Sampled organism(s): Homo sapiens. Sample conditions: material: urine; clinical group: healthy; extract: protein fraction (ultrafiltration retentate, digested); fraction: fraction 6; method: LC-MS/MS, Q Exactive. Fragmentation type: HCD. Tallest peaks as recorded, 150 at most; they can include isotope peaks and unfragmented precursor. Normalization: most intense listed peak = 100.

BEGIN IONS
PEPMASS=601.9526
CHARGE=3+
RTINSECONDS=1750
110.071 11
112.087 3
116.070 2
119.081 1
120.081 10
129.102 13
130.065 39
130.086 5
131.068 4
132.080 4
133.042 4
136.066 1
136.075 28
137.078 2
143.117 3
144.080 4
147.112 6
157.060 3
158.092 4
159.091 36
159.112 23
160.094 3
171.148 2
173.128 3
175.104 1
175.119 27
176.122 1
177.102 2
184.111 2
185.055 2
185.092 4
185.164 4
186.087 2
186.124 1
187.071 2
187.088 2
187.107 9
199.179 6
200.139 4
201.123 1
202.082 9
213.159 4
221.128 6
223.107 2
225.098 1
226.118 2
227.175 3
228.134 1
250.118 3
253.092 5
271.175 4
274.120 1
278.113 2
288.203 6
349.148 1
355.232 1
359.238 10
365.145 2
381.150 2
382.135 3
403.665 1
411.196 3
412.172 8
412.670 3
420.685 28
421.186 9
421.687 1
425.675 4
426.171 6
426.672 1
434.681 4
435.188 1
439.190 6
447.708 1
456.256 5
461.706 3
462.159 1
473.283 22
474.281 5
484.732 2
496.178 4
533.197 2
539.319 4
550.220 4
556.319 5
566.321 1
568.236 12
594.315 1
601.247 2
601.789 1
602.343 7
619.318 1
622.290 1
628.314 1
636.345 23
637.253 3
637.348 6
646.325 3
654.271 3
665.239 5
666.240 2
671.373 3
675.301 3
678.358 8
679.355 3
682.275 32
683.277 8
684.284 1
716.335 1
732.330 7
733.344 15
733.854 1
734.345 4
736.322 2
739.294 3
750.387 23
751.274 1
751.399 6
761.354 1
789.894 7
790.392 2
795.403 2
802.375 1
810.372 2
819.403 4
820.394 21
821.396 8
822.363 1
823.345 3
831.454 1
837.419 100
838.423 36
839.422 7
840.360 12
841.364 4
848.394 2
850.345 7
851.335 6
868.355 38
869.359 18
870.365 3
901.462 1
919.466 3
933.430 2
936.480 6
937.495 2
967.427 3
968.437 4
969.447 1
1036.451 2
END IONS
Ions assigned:
- immonium H, 110.071
- immonium R-NH3, 112.087
- immonium Y, 136.075
- immonium Y isotope, 137.078
- y1-NH3, 158.092
- immonium W, 159.091
- a2, 159.112
- immonium W isotope, 160.094
- y1, 175.119
- y1 isotope, 176.122
- int. NA, 186.087
- b2, 187.107
- int. SN, 202.082
- int. DH-CO, 225.098
- int. NY-CO, 250.118
- int. DH, 253.092
- y2-NH3, 271.175
- int. NY, 278.113
- y2, 288.203
- int. YNA, 349.148
- y3, 359.238
- int. SNY, 365.145
- int. HEN, 381.150
- int. DHE, 382.135
- a4, 411.196
- b7-H2O++, 425.675
- b7-NH3++, 426.171
- b7-NH3++ isotope, 426.672
- b7++, 434.681
- b4, 439.190
- y4-NH3, 456.256
- y4, 473.283
- int. DHEN, 496.178
- b5-H2O, 550.220
- b5, 568.236
- y5-NH3, 619.318
- y5, 636.345
- y5 isotope, 637.348
- b6, 682.275
- b6 isotope, 683.277
- b6 2nd isotope, 684.284
- y6, 750.387
- y7-H2O, 819.403
- y7-NH3, 820.394
- y7-NH3 isotope, 821.396
- y7, 837.419
- y7 isotope, 838.423
- y7 2nd isotope, 839.422
- a7, 840.360
- a7 isotope, 841.364
- b7-H2O, 850.345
- b7-NH3, 851.335
- b7, 868.355
- b7 isotope, 869.359
- b7 2nd isotope, 870.365
- y8-NH3, 919.466
- y8, 936.480
- b8, 967.427
- b8 isotope, 968.437
- b8 2nd isotope, 969.447
- b9-H2O, 1036.451
Proposed sequence: SVDHENWVSNYNALR
How sure: very high, 99%
Error: +1.3 ppm
Explained intensity: 65%
Protein match: Soluble calcium-activated nucleotidase 1 (CANT1, Q8WVQ1)
Taxon: Homo sapiens
Precursor neutral mass: 1802.836 Da
Stretches of unproven order: S1-V2, D3-H4